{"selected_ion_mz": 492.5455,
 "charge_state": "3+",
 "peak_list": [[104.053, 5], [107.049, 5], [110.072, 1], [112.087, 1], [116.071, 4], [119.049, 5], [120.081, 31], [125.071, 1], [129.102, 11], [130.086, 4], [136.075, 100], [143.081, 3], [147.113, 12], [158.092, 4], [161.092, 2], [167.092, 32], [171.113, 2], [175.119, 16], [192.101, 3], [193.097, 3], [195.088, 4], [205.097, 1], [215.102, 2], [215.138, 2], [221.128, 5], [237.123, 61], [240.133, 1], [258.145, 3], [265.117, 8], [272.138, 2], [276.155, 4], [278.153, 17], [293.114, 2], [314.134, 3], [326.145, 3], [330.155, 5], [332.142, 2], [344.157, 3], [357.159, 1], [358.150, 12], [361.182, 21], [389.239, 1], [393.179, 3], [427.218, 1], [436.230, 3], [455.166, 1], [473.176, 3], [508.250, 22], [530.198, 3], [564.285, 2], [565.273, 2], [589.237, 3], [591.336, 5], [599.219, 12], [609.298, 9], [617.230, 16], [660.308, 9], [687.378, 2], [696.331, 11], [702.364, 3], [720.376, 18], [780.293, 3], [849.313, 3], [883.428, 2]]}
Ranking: {"H(+57.02)YDGSYSTFGER": "50%", "(+57.02)-HYDGSYSTFGER": "35%"}
The peaks do not settle the modification site.
Species: Homo sapiens
Assigned peaks for the first candidate: 175.12 [y_1], 361.18 [y_3], 508.25 [y_4], 609.30 [y_5], 696.33 [y_6], 358.15 [b_2], 473.18 [b_3], 530.20 [b_4], 617.23 [b_5], 780.29 [b_6], 158.09 [y_1-NH3], 344.16 [y_3-NH3], 455.17 [b_3-H2O], 599.22 [b_5-H2O], 849.31 [b_7-H2O], 167.09 [a_1], 330.16 [a_2], 589.24 [a_5], 205.10 [internal FG], 393.18 [internal STFG], 110.07 [imm(H)], 112.09 [imm(R-NH3)], 120.08 [imm(F)], 136.08 [imm(Y)]

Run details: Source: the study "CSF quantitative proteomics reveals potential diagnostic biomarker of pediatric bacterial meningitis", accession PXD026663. Sample: Homo sapiens. Experimental condition: material: cerebrospinal fluid. The peptides come from proteins digested with trypsin. The mass spectrometer was Q Exactive. Fragment peaks have been charge-reduced to 1+ wherever their charge could be determined.